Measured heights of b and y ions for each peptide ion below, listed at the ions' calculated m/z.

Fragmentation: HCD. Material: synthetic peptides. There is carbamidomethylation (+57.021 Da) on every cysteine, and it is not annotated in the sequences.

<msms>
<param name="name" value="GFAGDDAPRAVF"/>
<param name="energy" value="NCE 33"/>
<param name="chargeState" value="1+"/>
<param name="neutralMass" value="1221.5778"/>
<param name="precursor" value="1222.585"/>
<x>205.097 276.134 492.293 563.210 589.346 634.247 660.383 775.410 887.401 890.437 958.438 1018.495 1057.506</x>
<y>20 20 20 20 210 30 999 370 80 10 30 20 50</y>
<assignment>"b2" "b3" "y4" "b6" "y5" "b7" "y6" "y7" "b9" "y8" "b10" "y10" "b11"</assignment>
</msms>

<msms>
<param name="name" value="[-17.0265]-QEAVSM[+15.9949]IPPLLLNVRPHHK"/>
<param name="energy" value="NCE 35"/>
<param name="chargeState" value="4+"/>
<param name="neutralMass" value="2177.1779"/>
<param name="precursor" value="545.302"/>
<x>147.113 241.082 284.172 312.119 411.187 441.938 444.252 474.289 498.219 500.794 518.283 557.336 613.878 645.255 662.404 674.385 710.930 767.472 773.453 884.506 887.496 1000.580 1113.664 1226.748 1323.801</x>
<y>60 80 70 120 160 40 10 180 30 40 50 80 70 10 390 20 999 60 20 10 60 50 40 10 30</y>
<assignment>"y1" "b2" "y2" "b3" "b4" "y11+++" "y7++" "y12+++" "b5" "y8++" "y4" "y9++" "y10++" "b6" "y11++" "y5" "y12++" "y13++" "y6" "y15++" "y7" "y8" "y9" "y10" "y11"</assignment>
</msms>

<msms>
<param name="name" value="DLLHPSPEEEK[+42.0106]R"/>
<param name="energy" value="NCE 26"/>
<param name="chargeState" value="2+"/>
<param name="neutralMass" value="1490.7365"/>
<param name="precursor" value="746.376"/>
<x>229.118 342.202 345.224 415.206 479.261 507.249 575.778 632.320 688.862 829.405 916.437 1013.490 1147.527 1150.549</x>
<y>40 10 30 10 390 30 270 40 50 60 60 999 10 70</y>
<assignment>"b2" "b3" "y2" "y6++" "b4" "y8++" "y9++" "y10++" "y11++" "y6" "y7" "y8" "b10" "y9"</assignment>
</msms>

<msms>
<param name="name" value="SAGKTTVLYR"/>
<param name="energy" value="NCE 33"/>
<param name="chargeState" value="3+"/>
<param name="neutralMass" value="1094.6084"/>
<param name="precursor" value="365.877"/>
<x>159.076 175.119 338.182 344.193 451.266 546.288 550.335 651.382 752.430</x>
<y>240 889 689 80 999 130 270 470 769</y>
<assignment>"b2" "y1" "y2" "b4" "y3" "b6" "y4" "y5" "y6"</assignment>
</msms>

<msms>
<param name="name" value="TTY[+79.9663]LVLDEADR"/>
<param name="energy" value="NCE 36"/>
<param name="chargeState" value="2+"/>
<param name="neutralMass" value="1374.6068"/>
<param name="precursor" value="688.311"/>
<x>175.119 203.103 290.146 361.183 446.132 490.226 559.216 605.253 658.285 718.337 817.405 930.489 1173.519 1274.566</x>
<y>440 200 50 180 490 569 220 470 20 999 759 529 430 20</y>
<assignment>"y1" "b2" "y2" "y3" "b3" "y4" "b4" "y5" "b5" "y6" "y7" "y8" "y9" "y10"</assignment>
</msms>

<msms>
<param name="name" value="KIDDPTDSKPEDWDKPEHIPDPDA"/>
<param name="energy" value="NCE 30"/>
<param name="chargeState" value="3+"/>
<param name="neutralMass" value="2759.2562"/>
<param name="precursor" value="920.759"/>
<x>205.082 242.186 302.135 357.213 417.162 472.240 514.214 627.298 670.341 671.312 764.357 785.368 821.865 832.365 872.400 880.892 885.913 988.455 990.453 1000.495 1067.490 1118.548 1124.032 1145.019 1230.072 1233.575 1260.046 1316.588 1341.617</x>
<y>30 40 999 110 120 430 490 70 20 40 40 130 50 20 50 60 50 40 60 110 70 50 200 110 60 20 30 10 10</y>
<assignment>"y2" "b2" "y3" "b3" "y4" "b4" "y5" "y6" "b6" "b12++" "y7" "b7" "b14++" "y14++" "b8" "y15++" "b15++" "y17++" "y9" "b9" "b18++" "y10" "b19++" "y20++" "b21++" "y11" "y22++" "y23++" "b12"</assignment>
</msms>

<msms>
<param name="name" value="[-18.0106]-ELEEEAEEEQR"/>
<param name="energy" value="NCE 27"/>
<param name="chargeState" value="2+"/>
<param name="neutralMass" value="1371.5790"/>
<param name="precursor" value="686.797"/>
<x>175.119 225.123 303.178 354.166 381.175 432.220 445.696 483.209 510.217 561.263 574.739 612.251 683.288 690.305 761.342 812.331 890.385 941.373 1019.428 1148.470</x>
<y>160 210 220 450 20 330 10 340 40 609 30 290 170 799 999 50 460 10 170 10</y>
<assignment>"y1" "b2" "y2" "b3" "y6++" "y3" "y7++" "b4" "y8++" "y4" "y9++" "b5" "b6" "y5" "y6" "b7" "y7" "b8" "y8" "y9"</assignment>
</msms>

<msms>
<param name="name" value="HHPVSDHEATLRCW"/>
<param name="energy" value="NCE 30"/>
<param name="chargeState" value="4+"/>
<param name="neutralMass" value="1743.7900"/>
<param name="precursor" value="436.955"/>
<x>186.593 205.097 236.127 270.793 275.125 313.807 337.156 337.486 365.128 368.184 371.169 372.178 405.686 460.897 470.207 471.246 505.726 514.241 521.229 536.753 556.249 594.267 634.313 637.783 673.305 687.317 735.361 806.398 935.440</x>
<y>135 281 101 370 56 797 202 292 157 56 34 606 876 79 415 79 202 123 674 303 79 135 606 730 517 180 999 954 303</y>
<assignment>"b3++" "y1" "b4++" "b7+++" "b2" "b8+++" "b6++" "b9+++" "y2" "y5++" "b10+++" "b3" "b7++" "b12+++" "b8++" "b4" "b9++" "b13+++" "y3" "y8++" "b10++" "y9++" "y4" "y10++" "b6" "y11++" "y5" "y6" "y7"</assignment>
</msms>

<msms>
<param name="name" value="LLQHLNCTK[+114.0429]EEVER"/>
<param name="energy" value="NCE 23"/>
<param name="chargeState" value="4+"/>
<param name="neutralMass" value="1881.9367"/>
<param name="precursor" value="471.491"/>
<x>175.119 227.175 246.650 304.162 403.230 408.217 451.231 452.230 490.753 492.293 494.245 502.754 510.244 532.273 552.930 582.769 590.625 639.791 661.315 696.333 764.862 903.453</x>
<y>40 200 20 110 160 40 50 50 20 30 40 70 50 220 689 50 999 80 240 50 100 20</y>
<assignment>"y1" "b2" "b4++" "y2" "y3" "b9+++" "b10+++" "y6++" "b8++" "b4" "b11+++" "y7++" "y11+++" "y4" "y12+++" "y8++" "y13+++" "y9++" "y5" "y10++" "y11++" "y6"</assignment>
</msms>

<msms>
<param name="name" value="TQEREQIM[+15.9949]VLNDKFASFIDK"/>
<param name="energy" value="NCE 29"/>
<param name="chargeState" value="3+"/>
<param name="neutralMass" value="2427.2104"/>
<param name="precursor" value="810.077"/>
<x>147.113 230.114 262.140 375.224 386.683 443.225 478.266 516.743 522.292 535.779 566.277 592.801 609.324 622.819 649.343 680.361 772.358 827.430 828.937 885.442 910.454 953.970 955.525 1027.504 1032.478 1070.552 1084.046 1100.059 1131.546 1141.560 1184.595 1244.630 1297.679 1358.673 1396.747 1473.700</x>
<y>470 80 719 150 180 320 250 999 180 50 320 140 160 60 220 290 360 480 40 410 140 190 190 70 220 270 60 70 360 280 509 190 310 60 60 90</y>
<assignment>"y1" "b2" "y2" "y3" "b6++" "b7++" "y8++" "b8++" "y4" "y9++" "b9++" "y10++" "y5" "b10++" "y11++" "y6" "b6" "y7" "y14++" "b7" "b15++" "b16++" "y8" "b17++" "b8" "y9" "b18++" "y18++" "b9" "b19++" "y10" "b10" "y11" "b11" "y12" "b12"</assignment>
</msms>